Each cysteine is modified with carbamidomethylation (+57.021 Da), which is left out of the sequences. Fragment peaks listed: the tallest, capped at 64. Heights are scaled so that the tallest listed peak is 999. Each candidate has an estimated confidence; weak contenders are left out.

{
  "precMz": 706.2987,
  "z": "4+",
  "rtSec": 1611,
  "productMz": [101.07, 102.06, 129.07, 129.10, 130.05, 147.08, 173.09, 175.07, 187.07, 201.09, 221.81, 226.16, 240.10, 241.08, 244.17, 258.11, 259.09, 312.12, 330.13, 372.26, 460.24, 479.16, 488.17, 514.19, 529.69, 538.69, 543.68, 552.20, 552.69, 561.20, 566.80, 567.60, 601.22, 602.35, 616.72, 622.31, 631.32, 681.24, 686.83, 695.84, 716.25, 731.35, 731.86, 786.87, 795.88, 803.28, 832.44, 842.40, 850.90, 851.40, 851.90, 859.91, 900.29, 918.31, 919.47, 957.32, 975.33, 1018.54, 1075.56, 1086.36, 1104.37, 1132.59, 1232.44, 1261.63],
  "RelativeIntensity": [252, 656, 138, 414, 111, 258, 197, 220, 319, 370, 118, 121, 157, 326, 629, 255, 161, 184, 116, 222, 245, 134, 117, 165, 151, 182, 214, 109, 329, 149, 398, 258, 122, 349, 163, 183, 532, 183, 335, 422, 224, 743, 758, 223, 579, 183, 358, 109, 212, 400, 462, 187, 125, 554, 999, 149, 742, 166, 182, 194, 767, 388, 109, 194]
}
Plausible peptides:
#1 SSDSHSDSDGEQEAEEGGVSTETEKPK (0.99)
Chemical formula: C110H172N32O55
Theoretical neutral mass: 2821.1646 Da
Share of listed intensity explained: 93%
Bonds covered: 20 of 26
Taxon: Homo sapiens
Observed mass: 2821.166 Da
Order taken from the database: D3-H5, T21-E22, T23-E24, P26-K27
Matched peaks:
  919.47 y8+
  1104.37 b11+
  731.86 y14++ 13C
  731.35 y14++
  975.33 b10+
  102.06 imm E
  244.17 y2+
  795.88 y15++
  918.31 b9+
  631.32 y12++
  851.90 y16-NH3++ 13C
  695.84 y13++
  129.10 y1-H2O+
  851.40 y16-NH3++
  566.80 y11++
  1132.59 y11+
  201.09 internal-EA
  832.44 y7+
  602.35 y5+
  686.83 y13-H2O++
  552.69 b11++
  241.08 internal-EE-H2O
  187.07 internal-GE
  147.08 a2+
  258.11 internal-EQ
  101.07 imm Q
  460.24 y8++
  716.25 b7+
  786.87 y15-H2O++
  372.26 y3+
  175.07 b2+
  543.68 b11-H2O++
  850.90 y16-H2O++
  173.09 internal-EA-CO
  1086.36 b11-H2O+
  1261.63 y12+
  859.91 y16++
  312.12 internal-EAE-H2O
  622.31 y12-H2O++
  681.24 b13++
  803.28 b8+
  1075.56 y10+
  1018.54 y9+
  514.19 b5+
  616.72 b12++
  259.09 internal-EE
  240.10 internal-EQ-H2O
  957.32 b10-H2O+
  479.16 b10-H2O++
  900.29 b9-H2O+
  601.22 b6+
  226.16 y2-H2O+
  488.17 b10++
  330.13 internal-EAE
  1232.44 b12+

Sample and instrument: The sample was obtained from Homo sapiens. The sample: material: bladder tissue; method: LC-MS/MS, Q Exactive HF. The sample was digested using trypsin. Ions fragmented via HCD.